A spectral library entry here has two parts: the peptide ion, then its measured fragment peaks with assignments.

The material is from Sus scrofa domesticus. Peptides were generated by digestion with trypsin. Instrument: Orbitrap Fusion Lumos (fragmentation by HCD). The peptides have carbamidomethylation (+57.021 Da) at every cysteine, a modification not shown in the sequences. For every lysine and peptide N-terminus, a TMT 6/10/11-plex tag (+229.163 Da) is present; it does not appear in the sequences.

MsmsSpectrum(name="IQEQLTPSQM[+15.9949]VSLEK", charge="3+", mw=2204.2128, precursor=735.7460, msms={110.071: 163, 120.081: 53, 136.075: 63, 155.081: 43, 155.118: 35, 156.076: 89, 157.097: (66, "int(PS-CO)"), 167.081: (51, "int(PS-H2O)"), 173.128: 55, 173.149: 38, 175.119: 119, 175.156: 37, 176.159: 67, 181.592: 32, 183.112: 32, 184.108: 44, 185.092: (55, "int(PS)"), 186.152: 31, 188.159: 73, 195.076: 51, 197.128: 46, 202.118: 58, 212.103: 51, 213.087: 34, 216.098: (51, "int(SQ)"), 219.116: (49, "int(M[+15.9949]V-CO)"), 226.082: 36, 230.170: (1000, "intact tag"), 230.177: 62, 240.097: 33, 241.082: 39, 242.113: 32, 247.110: (31, "int(M[+15.9949]V)"), 248.180: 86, 259.074: 69, 273.212: 88, 295.140: (145, "int(PSQ-H2O)"), 299.135: 35, 300.681: 44, 309.194: 31, 313.150: (171, "int(PSQ)"), 313.243: 32, 315.259: (126, "a1"), 329.238: 42, 331.217: 41, 343.254: (278, "b1"), 345.197: 41, 356.213: 46, 359.213: 41, 365.238: 31, 373.117: 51, 376.276: (639, "y1"), 381.163: 39, 393.233: 50, 396.187: 73, 433.297: 34, 438.186: 54, 443.319: (40, "a2"), 460.185: (128, "int(PSQM[+15.9949])"), 468.277: 32, 471.313: (306, "b2"), 471.776: 68, 473.328: 47, 487.308: (63, "y2-H2O"), 489.360: 38, 494.281: 44, 497.299: 43, 505.318: (472, "y2"), 522.276: 209, 540.342: 35, 546.381: 38, 557.259: 120, 572.361: (117, "a3"), 587.834: 33, 600.355: (478, "b3"), 607.365: 45, 617.382: 116, 618.402: (284, "y3"), 635.360: 87, 674.320: 116, 687.423: (49, "y4-H2O"), 700.419: (187, "a4"), 705.434: (778, "y4"), 708.413: 33, 728.414: (888, "b4"), 773.387: 135, 773.436: 93, 804.502: (275, "y5"), 813.503: (131, "a5"), 841.498: (541, "b5"), 886.471: 46, 887.539: (138, "y6-CH4SO"), 898.520: 146, 914.550: (106, "a6"), 924.534: (166, "b6-H2O"), 942.545: (491, "b6"), 998.573: 31, 1102.629: (43, "y8-CH4SO"), 1126.629: (35, "b8"), 1199.683: (39, "y9-CH4SO")})
Assignment confidence: confident

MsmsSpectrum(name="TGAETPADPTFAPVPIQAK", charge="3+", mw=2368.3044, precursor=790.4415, msms={110.071: 83, 120.081: (236, "imm(F)"), 136.076: 26, 141.102: (58, "int(PA-CO)"), 153.102: 26, 155.081: 26, 169.097: (80, "int(PA)"), 169.133: (194, "int(PV-CO)"), 171.113: (111, "int(TP-CO)"), 173.149: 39, 175.119: 76, 176.159: 48, 181.097: (220, "int(TP-H2O)"), 181.592: 68, 183.149: (340, "int(PI-CO)"), 185.092: (28, "int(DP-CO)"), 186.153: 26, 188.159: 56, 195.076: 30, 197.128: (104, "int(PV)"), 199.108: (97, "int(TP)"), 211.144: (103, "int(PI)"), 213.087: (28, "int(DP)"), 226.118: 27, 229.167: 28, 230.170: (629, "intact tag"), 230.176: 53, 248.180: 36, 278.114: 32, 279.184: 47, 284.124: (362, "int(PAD)"), 296.124: 88, 301.207: 29, 301.244: 82, 303.177: 32, 303.223: (30, "a1"), 328.165: (68, "int(PTF-H2O)"), 329.239: 116, 331.218: (77, "b1"), 339.202: (124, "int(PIQ)"), 343.255: 25, 346.176: (54, "int(PTF)"), 370.710: 27, 376.276: (411, "y1"), 385.172: (35, "int(TPAD)"), 388.240: (82, "b2"), 393.258: (40, "y5++"), 428.307: 83, 431.282: (84, "a3"), 432.221: 27, 442.324: 26, 443.326: 40, 447.313: (434, "y2"), 459.277: (194, "b3"), 464.214: 32, 477.740: 76, 499.344: 128, 531.288: 31, 535.272: 24, 545.314: 49, 557.361: (38, "y3-H2O"), 558.345: (159, "y3-NH3"), 560.324: (159, "a4"), 570.310: (28, "b4-H2O"), 572.368: 34, 575.372: (538, "y3"), 579.359: 29, 588.319: (655, "b4"), 590.381: 27, 644.373: 25, 645.341: 104, 661.372: (212, "a5"), 671.356: (151, "b5-H2O"), 676.353: 36, 679.434: 38, 688.455: (131, "y4"), 689.367: (822, "b5"), 697.444: 75, 742.392: 33, 744.482: 30, 758.900: 30, 768.408: (24, "b6-H2O"), 768.482: (39, "y5-NH3"), 784.506: 27, 785.508: (861, "y5"), 786.421: (34, "b6"), 829.461: (70, "a7"), 857.456: (223, "b7"), 884.577: (47, "y6"), 900.498: 28, 928.455: 36, 954.472: (89, "b8-H2O"), 972.482: (1000, "b8"), 977.485: 30, 981.628: (176, "y7"), 1052.667: (32, "y8"), 1142.586: (23, "a10"), 1152.571: (97, "b10-H2O"), 1170.582: (59, "b10"), 1189.559: 24})
Assignment confidence: confident

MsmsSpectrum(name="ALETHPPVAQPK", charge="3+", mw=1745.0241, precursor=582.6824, msms={110.071: (285, "imm(H)"), 136.075: 44, 158.092: 21, 167.118: (42, "int(PP-CO)"), 169.133: (164, "int(PV-CO)"), 171.076: 20, 173.128: 40, 175.119: 71, 175.156: 21, 176.159: 34, 181.596: 21, 185.092: 62, 186.153: 28, 188.159: 44, 195.112: (46, "int(PP)"), 197.128: (93, "int(PV)"), 200.103: (23, "int(AQ)"), 230.113: 40, 230.170: (579, "intact tag"), 230.176: 37, 235.118: (27, "int(HP)"), 248.180: 37, 266.186: 33, 268.165: (84, "int(PVA)"), 273.212: (140, "a1"), 285.192: 38, 292.192: 19, 294.181: (86, "int(PPV)"), 301.207: (188, "b1"), 301.243: 25, 313.244: 24, 315.202: 34, 316.200: 25, 337.223: 21, 341.689: 28, 346.168: 25, 355.687: 20, 365.218: (106, "int(PPVA)"), 368.226: 20, 369.211: 20, 376.276: (388, "y1"), 377.226: 87, 382.218: (29, "b5-H2O++"), 382.245: 55, 384.198: 19, 386.260: 20, 386.297: (49, "a2"), 391.224: (113, "b5++"), 396.224: (54, "int(PVAQ)"), 397.206: 22, 414.291: (170, "b2"), 429.266: 61, 433.298: 35, 434.776: (41, "y6++"), 439.751: (19, "b6++"), 465.282: 25, 472.326: 26, 473.329: (1000, "y2"), 474.279: 23, 483.302: (140, "y7++"), 490.277: 30, 493.277: (81, "int(PPVAQ)"), 504.276: 19, 505.319: 23, 515.339: (91, "a3"), 533.285: 21, 539.339: 91, 543.334: (619, "b3"), 544.293: 274, 548.325: 22, 560.361: 24, 584.361: (125, "y3-NH3"), 586.322: 38, 600.355: 139, 600.393: 27, 601.388: (59, "y3"), 616.387: (137, "a4"), 626.371: (216, "b4-H2O"), 627.330: 43, 636.355: 37, 637.387: 19, 644.381: (545, "b4"), 653.382: 166, 655.397: (27, "y4-NH3"), 664.350: 22, 672.424: (226, "y4"), 691.328: 71, 700.382: 20, 709.419: 35, 710.369: 20, 735.432: 41, 752.449: 38, 753.445: (193, "a5"), 763.428: (38, "b5-H2O"), 771.492: (82, "y5"), 781.440: (161, "b5"), 853.497: 32, 868.544: (115, "y6"), 912.463: 25, 965.597: (32, "y7")})
Assignment confidence: confident

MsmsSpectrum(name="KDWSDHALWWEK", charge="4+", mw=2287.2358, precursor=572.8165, msms={110.071: (116, "imm(H)"), 132.081: 22, 159.092: (176, "imm(W)"), 170.060: 25, 214.097: 17, 230.170: (99, "intact tag"), 236.066: 12, 315.739: 10, 337.689: (11, "y3-NH3++"), 351.731: (93, "b2++"), 376.276: (154, "y1"), 394.554: 22, 400.558: 151, 409.889: (128, "b6+++"), 424.237: 16, 433.568: (20, "b7+++"), 444.771: (14, "b3++"), 458.282: 14, 474.290: 12, 487.308: (35, "y2-H2O"), 488.287: (30, "b4++"), 496.801: 35, 501.324: 11, 505.319: (200, "y2"), 509.808: 41, 516.262: 11, 536.796: (17, "b5-H2O++"), 545.300: 35, 545.801: (1000, "b5++"), 592.336: 18, 600.333: 88, 605.325: (26, "b6-H2O++"), 613.832: 12, 614.330: (250, "b6++"), 635.851: 35, 649.849: (114, "b7++"), 691.398: (180, "y3"), 702.455: (23, "b2"), 706.391: (22, "b8++"), 731.393: 15, 877.477: (65, "y4"), 932.469: 21, 933.467: 25, 1090.593: (32, "b5")})
Assignment confidence: confident

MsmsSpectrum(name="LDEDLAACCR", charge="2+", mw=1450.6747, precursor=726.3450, msms={110.071: 93, 112.087: (27, "imm(R-NH3)"), 115.087: 29, 116.071: 31, 120.081: 38, 133.043: (110, "imm(C(cam))"), 158.092: (113, "y1-NH3"), 173.149: 39, 175.119: (275, "y1"), 176.160: 80, 178.064: 83, 181.591: 35, 186.153: 53, 188.159: 104, 201.123: (30, "int(DL-CO)"), 203.060: 41, 210.087: 34, 217.082: (26, "int(DE-CO)"), 229.118: (35, "int(DL)"), 229.167: 43, 230.170: (971, "intact tag"), 232.075: (48, "int(AC)"), 245.077: (62, "int(DE)"), 248.181: 26, 256.165: (26, "int(LAA)"), 275.117: 46, 287.191: 41, 300.155: (50, "int(DLA)"), 301.096: 50, 301.244: 30, 303.112: (31, "int(AAC)"), 304.042: 27, 315.259: (155, "a1"), 318.123: (278, "y2-NH3"), 321.068: (79, "int(CC)"), 329.239: 57, 331.218: 25, 335.149: (117, "y2"), 343.254: (124, "b1"), 358.161: (34, "int(EDL)"), 359.212: 43, 360.104: (163, "int(DED)"), 361.198: 116, 376.276: 86, 386.297: 38, 387.145: 27, 428.307: 30, 429.198: (28, "int(EDLA)"), 456.265: 27, 458.281: (309, "b2"), 460.143: 31, 461.127: 26, 473.188: (67, "int(DEDL)"), 478.154: (220, "y3-NH3"), 485.329: 51, 495.180: (64, "y3"), 502.355: 48, 519.314: 45, 544.225: 54, 547.308: 39, 549.191: (76, "y4-NH3"), 559.329: (54, "a3"), 566.217: (93, "y4"), 570.308: 33, 585.392: 81, 587.324: (111, "b3"), 601.393: 43, 611.289: 41, 613.387: 88, 615.261: 27, 620.228: (35, "y5-NH3"), 630.366: 70, 637.254: (106, "y5"), 639.283: 37, 659.329: 70, 684.338: (27, "b4-H2O"), 698.320: 35, 702.351: (1000, "b4"), 733.311: (35, "y6-NH3"), 750.338: (684, "y6"), 787.440: (89, "a5"), 815.434: (413, "b5"), 848.338: (40, "y7-NH3"), 858.477: (75, "a6"), 865.364: (137, "y7"), 886.471: (337, "b6"), 929.514: (27, "a7"), 957.508: (128, "b7"), 976.398: (32, "y8-H2O"), 994.407: (278, "y8"), 1026.524: 33, 1092.407: (39, "y9-NH3"), 1109.433: (128, "y9"), 1222.518: 59, 1276.528: 72, 1279.537: 39, 1293.554: 121, 1294.553: 199, 1296.565: 73, 1297.562: 78})
Assignment confidence: confident